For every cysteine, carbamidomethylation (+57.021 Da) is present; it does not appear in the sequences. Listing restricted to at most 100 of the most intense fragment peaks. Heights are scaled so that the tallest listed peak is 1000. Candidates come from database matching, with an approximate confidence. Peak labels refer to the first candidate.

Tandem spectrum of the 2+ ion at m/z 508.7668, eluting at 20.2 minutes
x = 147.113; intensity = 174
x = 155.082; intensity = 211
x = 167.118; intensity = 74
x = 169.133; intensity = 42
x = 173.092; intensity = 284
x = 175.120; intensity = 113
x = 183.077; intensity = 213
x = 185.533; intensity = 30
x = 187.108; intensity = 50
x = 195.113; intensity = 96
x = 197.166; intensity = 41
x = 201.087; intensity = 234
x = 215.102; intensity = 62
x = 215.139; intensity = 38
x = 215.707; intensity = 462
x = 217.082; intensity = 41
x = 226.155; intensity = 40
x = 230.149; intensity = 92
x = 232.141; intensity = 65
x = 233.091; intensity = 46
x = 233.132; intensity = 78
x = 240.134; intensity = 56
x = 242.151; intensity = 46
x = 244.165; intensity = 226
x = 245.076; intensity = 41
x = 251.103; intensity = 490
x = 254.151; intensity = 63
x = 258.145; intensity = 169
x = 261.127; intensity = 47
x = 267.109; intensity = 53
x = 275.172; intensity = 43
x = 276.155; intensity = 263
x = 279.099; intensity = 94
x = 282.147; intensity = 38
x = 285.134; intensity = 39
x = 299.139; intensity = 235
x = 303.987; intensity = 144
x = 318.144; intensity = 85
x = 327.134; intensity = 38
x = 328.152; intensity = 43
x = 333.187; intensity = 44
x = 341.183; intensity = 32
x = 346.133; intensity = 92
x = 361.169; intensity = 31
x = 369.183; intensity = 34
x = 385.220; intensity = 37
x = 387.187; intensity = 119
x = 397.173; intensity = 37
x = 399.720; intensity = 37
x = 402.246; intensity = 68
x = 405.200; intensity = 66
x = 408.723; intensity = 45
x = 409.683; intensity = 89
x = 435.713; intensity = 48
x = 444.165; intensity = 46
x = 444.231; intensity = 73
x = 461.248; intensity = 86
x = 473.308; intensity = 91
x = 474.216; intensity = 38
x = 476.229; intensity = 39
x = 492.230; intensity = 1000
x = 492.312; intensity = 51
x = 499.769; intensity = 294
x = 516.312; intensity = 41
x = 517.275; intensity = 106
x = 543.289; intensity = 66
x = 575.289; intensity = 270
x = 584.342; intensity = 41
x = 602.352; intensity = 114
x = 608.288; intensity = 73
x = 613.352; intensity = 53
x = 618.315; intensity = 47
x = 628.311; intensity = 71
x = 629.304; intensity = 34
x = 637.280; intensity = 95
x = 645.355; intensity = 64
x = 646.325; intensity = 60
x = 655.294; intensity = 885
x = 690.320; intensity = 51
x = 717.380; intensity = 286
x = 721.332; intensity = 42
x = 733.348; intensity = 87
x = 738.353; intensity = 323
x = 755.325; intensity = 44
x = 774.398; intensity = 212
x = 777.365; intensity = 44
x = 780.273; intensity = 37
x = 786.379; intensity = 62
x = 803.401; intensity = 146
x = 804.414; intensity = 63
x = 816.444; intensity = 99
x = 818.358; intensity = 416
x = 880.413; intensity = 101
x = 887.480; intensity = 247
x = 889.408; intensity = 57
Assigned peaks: y1 (147.11); a2 (173.09); b2-H2O (183.08); b2 (201.09); y2-H2O (226.16); y2 (244.17); b3-H2O (282.15); b7^2 (387.19); b4-H2O (397.17); y7-H2O^2 (399.72); y7^2 (408.72); b8^2 (435.71); y4 (473.31); DETK internal (474.22); y5-H2O (584.34); y5 (602.35); y6 (717.38); y7 (816.44); y8 (887.48)
Matches:
- EAVDETKPK (prob. 0.99)
Modifications: none
Bond coverage: 7 of 8
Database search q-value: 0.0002
Protein: Neuromodulin (GAP43, P06836)
Location: 214-222
Taxon: Bos taurus
Observed mass: 1015.519 Da

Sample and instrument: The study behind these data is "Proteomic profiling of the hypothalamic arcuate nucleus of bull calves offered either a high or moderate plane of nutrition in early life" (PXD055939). Biological source: Bos taurus. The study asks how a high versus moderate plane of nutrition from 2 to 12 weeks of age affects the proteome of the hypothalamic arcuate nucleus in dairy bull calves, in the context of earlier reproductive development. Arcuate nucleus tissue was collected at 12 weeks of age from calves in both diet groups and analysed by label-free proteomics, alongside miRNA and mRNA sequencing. Experimental condition: material: hypothalamic arcuate nucleus. The protein sample was treated with trypsin for digestion. Mass spectrometer: Q Exactive HF. Fragmentation method: HCD.